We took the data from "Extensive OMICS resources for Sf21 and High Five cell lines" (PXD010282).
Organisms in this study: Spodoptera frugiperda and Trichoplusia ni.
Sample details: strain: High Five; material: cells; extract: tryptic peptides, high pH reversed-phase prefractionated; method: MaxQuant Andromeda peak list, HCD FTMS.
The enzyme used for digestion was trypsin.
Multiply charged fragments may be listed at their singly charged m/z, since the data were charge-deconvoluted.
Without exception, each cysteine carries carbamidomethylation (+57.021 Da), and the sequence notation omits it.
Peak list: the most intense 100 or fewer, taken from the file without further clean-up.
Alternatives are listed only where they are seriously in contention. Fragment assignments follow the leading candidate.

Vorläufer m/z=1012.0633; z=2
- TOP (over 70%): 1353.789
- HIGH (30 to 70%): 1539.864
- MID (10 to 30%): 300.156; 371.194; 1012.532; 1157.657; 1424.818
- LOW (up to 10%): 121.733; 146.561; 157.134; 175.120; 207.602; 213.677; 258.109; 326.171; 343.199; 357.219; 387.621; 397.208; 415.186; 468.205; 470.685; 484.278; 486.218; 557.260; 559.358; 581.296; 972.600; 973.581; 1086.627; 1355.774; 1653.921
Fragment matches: {"175.120": "y1", "559.358": "y5", "972.600": "y9", "1086.627": "y10", "1157.657": "y11", "1353.789": "y13", "1424.818": "y14", "1539.864": "y15", "300.156": "b3", "371.194": "b4", "484.278": "b5", "581.296": "b6-H2O", "157.134": "a2", "343.199": "a4", "258.109": "internal-ADA", "397.208": "internal-LDAP", "415.186": "internal-DALD"}
Best match: LADALDAPVANQTALGTLLR
Probability: 99%
Lower-ranked matches: none
Modified residues: none
Error: +0.5 ppm
Share of listed intensity explained: 82%
Cleavages seen: 10 of 19
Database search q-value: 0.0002